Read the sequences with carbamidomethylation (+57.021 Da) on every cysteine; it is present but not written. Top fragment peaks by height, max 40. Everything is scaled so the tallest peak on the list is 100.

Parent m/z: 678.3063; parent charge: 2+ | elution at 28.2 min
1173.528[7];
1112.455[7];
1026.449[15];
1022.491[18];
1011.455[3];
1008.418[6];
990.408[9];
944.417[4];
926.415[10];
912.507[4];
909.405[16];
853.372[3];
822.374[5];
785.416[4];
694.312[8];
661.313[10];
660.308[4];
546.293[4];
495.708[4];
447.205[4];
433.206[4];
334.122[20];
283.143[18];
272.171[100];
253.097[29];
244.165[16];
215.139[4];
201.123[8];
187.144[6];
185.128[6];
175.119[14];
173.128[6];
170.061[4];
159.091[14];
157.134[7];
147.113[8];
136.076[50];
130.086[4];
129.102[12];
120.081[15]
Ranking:
1) WM[Oxidation]ISQGYSDPR (confidence 99%)
Elemental formula: C59H86N16O19S | Error: +0.3 ppm | Share of listed intensity explained: 53% | Cleavages seen: 6 of 10 | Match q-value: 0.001 | Measured neutral mass: 1354.598 Da
Annotated peaks: {"y(2)": 272.17, "immonium Y": 136.08, "b(2)": 334.12, "y(9)": 1022.49, "y(8)": 909.41, "immonium W": 159.09, "y(1)": 175.12, "y(6)": 694.31, "int. IS": 201.12, "int. IS-CO": 173.13, "y(7)": 822.37, "b(3)": 447.21}

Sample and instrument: The digesting enzyme was trypsin. For these spectra the fragmentation method was HCD.